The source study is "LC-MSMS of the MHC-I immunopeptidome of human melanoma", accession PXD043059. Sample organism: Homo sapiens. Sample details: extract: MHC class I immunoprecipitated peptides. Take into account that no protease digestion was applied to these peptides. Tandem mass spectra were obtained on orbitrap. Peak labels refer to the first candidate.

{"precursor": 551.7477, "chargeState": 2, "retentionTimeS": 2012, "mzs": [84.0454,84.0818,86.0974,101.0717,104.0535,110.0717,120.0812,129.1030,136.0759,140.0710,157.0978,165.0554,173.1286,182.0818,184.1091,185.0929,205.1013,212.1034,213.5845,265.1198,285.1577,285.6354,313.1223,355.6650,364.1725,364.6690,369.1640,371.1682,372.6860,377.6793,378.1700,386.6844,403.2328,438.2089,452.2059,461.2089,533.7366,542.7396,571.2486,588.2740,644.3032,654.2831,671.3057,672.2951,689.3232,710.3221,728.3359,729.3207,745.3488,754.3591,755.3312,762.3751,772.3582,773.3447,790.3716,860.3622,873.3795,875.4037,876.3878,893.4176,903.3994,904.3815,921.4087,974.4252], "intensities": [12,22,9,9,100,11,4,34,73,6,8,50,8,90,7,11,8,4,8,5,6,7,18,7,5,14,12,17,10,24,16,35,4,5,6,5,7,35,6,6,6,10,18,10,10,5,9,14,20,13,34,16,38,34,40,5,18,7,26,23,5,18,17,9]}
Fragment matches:
ion	m/z
Imm-Q-17	84.0454
a1	101.0717
Imm-M	104.0535
Imm-Y	136.0759
y1	182.0818
b2-18	212.1034
b5-18(2+)	285.6354
y2	313.1223
b7-18(2+)	386.6844
b8-18(2+)	452.2059
b8(2+)	461.2089
precursor-18(2+)	542.7396
b5-17	571.2486
b5	588.2740
b6-18	671.3057
b6-17	672.2951
b6	689.3232
a7	762.3751
b7-18	772.3582
b7-17	773.3447
b7	790.3716
y7	873.3795
a8	893.4176
b8-18	903.3994
b8-17	904.3815
b8	921.4087
y8	974.4252
Shortlist:
* QTSRDTTMY	99%
Molecular formula: C44H71N13O18S
Calculated mass: 1101.4761 Da
Intensity explained: 59%
Cleavages seen: 6 of 8
Protein's organism: Homo sapiens
Order not fixed by the main ion series: S3-D5